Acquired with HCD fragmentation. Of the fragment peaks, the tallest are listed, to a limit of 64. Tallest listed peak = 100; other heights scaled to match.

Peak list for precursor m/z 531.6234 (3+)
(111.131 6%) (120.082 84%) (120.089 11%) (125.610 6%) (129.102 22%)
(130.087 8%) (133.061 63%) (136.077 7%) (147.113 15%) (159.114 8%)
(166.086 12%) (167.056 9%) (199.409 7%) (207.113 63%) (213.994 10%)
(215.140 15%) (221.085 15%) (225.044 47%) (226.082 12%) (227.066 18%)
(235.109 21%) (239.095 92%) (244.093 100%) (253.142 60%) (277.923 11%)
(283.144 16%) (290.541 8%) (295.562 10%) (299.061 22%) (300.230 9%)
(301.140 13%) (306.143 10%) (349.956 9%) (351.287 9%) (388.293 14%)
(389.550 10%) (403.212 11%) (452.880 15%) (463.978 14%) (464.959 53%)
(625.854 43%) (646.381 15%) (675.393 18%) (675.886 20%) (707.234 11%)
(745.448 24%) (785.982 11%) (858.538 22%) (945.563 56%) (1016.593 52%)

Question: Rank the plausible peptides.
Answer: DQVSFASLVEELKK
P(correct): 99%
Runners-up: none close

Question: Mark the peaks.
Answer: F immonium (120.082), y1-H2O (129.102), y1-NH3 (130.087), y1 (147.113), b2-H2O (226.082), b2-NH3 (227.066), b2 (244.093), SFA internal (306.143), y3 (388.293), y11++ (625.854), y5 (646.381), y12++ (675.393), y6 (745.448), y7 (858.538), y8 (945.563), y9 (1016.593)

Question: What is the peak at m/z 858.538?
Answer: The signal at m/z 858.538 corresponds to y7, namely the last 7 residues (LVEELKK), charge 1+.

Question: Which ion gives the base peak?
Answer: m/z 244.093 is labelled b2, which refers to the first 2 residues (DQ), charge 1+.

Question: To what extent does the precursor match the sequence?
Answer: m/z calculated: 531.6225. Resulting error: +1.7 ppm.